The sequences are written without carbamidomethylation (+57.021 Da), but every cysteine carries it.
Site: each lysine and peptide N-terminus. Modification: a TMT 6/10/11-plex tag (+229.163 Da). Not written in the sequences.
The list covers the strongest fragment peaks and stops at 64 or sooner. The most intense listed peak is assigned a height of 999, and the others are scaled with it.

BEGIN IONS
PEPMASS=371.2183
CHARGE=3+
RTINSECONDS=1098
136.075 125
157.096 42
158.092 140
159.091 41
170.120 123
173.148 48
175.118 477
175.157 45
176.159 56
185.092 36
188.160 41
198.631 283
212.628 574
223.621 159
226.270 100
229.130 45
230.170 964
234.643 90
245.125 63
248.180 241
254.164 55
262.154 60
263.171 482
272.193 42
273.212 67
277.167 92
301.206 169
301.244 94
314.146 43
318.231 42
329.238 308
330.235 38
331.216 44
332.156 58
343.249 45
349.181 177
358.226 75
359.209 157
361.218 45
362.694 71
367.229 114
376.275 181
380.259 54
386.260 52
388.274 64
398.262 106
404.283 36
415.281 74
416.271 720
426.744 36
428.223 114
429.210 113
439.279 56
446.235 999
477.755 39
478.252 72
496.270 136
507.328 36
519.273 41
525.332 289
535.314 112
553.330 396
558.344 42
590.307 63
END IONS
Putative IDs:
- VSHIPSSR	0.99
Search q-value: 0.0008
Species: Homo sapiens
Precursor neutral mass: 1110.633 Da
Peak identities: 446.235 y(4); 230.170 whole tag; 416.271 b(2); 175.118 y(1); 553.330 b(3); 329.238 b(1); 525.332 a(3); 349.181 y(3); 223.621 y(4)^2; 158.092 y(1)-17; 428.223 y(4)-18; 429.210 y(4)-17; 535.314 b(3)-18; 398.262 b(2)-18; 301.244 a(1); 277.167 b(3)^2; 388.274 a(2); 245.125 y(2)-17; 262.154 y(2); 332.156 y(3)-17; 157.096 int. PS-28; 185.092 int. PS

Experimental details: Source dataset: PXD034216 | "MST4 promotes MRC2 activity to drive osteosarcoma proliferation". Biological source: Homo sapiens. The sample: strain: SaOS-2; material: osteosarcoma cells; tmt mix: MST4 overexpression and empty vector control, three replicates each. For digestion, trypsin was used. Recorded with HCD fragmentation (instrument: Orbitrap Fusion).